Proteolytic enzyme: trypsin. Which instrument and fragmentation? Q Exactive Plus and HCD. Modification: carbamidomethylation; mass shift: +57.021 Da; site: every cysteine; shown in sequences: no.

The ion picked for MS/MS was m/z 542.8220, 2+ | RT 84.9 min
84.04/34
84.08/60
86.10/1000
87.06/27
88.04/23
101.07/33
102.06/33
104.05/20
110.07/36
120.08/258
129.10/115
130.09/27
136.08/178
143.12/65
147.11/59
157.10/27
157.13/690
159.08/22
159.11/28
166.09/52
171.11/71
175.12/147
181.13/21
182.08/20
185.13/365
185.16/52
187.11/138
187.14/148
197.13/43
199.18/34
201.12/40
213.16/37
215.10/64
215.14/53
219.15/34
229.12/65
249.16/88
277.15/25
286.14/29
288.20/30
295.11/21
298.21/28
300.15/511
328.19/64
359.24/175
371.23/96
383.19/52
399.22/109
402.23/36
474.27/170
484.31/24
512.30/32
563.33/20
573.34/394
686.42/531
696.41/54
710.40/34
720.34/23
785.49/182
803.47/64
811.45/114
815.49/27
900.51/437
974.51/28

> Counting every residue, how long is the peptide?
10 residues long.

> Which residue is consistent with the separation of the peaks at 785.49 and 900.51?
A gap of 115.02 fits aspartate (D), residue mass 115.03.

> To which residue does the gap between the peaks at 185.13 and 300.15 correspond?
The step is 115.02; aspartate (D) has residue mass 115.03 and matches it.

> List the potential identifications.
#1 ALDVLVDALR, probability 0.99

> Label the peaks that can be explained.
y1+: 175.12
y2+: 288.20
y3+: 359.24
y4+: 474.27
y5+: 573.34
y6+: 686.42
y7+: 785.49
y8+: 900.51
b2+: 185.13
b3+: 300.15
b4+: 399.22
a2+: 157.13
a4+: 371.23
internal-VL-CO: 185.16
internal-DV-CO: 187.11
internal-LD-CO: 201.12
internal-VL: 213.16
internal-DV: 215.10
internal-LD: 229.12
internal-VDA: 286.14
internal-LDV: 328.19
imm. L/I: 86.10
imm. D: 88.04